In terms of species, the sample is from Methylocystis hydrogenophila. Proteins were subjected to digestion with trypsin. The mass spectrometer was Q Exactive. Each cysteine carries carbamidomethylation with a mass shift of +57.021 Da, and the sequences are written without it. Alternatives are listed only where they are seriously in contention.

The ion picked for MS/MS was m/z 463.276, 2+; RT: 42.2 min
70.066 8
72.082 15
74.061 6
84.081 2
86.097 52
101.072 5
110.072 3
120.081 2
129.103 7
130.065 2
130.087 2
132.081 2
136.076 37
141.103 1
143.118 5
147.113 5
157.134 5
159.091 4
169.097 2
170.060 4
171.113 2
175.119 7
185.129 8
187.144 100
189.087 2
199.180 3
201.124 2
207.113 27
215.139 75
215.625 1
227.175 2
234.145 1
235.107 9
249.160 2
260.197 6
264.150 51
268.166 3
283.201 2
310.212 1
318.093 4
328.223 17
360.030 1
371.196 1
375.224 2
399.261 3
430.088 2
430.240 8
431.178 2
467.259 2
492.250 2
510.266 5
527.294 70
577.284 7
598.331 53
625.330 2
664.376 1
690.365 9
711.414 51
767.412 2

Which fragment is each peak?
immonium P at 70.07; a1 at 74.06; immonium L/I at 86.10; int(AP-CO) at 141.10; int(IA-CO) at 157.13; int(AP) at 169.10; y1 at 175.12; int(IA) at 185.13; a2 at 187.14; int(LI-CO) at 199.18; y4-NH3++ at 207.11; b2 at 215.14; y4++ at 215.63; int(LI) at 227.18; y5++ at 264.15; b3-H2O at 310.21; b3 at 328.22; b4 at 399.26; y4 at 430.24; y5-NH3 at 510.27; y5 at 527.29; y6 at 598.33; y7 at 711.41

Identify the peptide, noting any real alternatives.
TLIAPPSAR (99%)

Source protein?
DUF853 family protein (F7D13_04640, A0ABX6EMJ0, Methylocystis rosea), residues 378 to 386 (shared; other genes: 1).

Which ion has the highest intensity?
That peak, m/z 187.144, is a2: the first 2 residues (TL), charge 1+, minus CO.

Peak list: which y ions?
y1, y4, y5, y6 and y7.

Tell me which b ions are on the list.
b2, b3 and b4.